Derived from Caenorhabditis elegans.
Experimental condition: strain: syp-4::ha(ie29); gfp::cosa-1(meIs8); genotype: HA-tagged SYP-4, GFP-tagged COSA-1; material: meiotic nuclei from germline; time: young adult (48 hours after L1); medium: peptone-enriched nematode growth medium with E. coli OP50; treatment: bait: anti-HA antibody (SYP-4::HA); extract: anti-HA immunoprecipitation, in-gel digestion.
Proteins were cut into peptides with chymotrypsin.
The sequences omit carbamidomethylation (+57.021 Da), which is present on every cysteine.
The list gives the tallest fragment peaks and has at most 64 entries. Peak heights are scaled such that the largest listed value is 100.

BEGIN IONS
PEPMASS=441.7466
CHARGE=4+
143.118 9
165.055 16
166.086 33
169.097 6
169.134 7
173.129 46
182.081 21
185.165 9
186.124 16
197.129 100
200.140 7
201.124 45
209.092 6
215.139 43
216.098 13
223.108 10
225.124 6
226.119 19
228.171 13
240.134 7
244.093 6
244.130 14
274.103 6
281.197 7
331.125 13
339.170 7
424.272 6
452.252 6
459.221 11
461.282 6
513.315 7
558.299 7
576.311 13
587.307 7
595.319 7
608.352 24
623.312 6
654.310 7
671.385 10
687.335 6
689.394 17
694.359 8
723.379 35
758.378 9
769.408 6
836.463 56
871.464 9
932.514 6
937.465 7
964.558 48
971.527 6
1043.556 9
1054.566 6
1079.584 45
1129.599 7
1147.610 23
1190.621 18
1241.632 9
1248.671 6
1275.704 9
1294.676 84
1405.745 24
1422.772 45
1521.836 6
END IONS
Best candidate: EIVKSQDKIDRKTGF
Confidence: 99%
Mods: none
Theoretical neutral mass: 1762.9577 Da
Explained intensity: 51%
Backbone bonds with an ion: 11 of 14
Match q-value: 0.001
Measured neutral mass: 1762.957 Da
Stretches of unproven order: E1-I2, S5-Q6, K12-T13
Peaks accounted for:
166.09 y1
223.11 y2
452.25 y4
608.35 y5
723.38 y6
836.46 y7
964.56 y8
1079.58 y9
1294.68 y11
1422.77 y12
1521.84 y13
1190.62 y10-17
595.32 y10-18^2
1405.75 y12-17
225.12 b2-18
215.14 a2
216.10 int. SQ
228.17 int. VK
244.09 int. QD
244.13 int. DK
331.13 int. SQD
459.22 int. KSQD
513.32 int. KIDR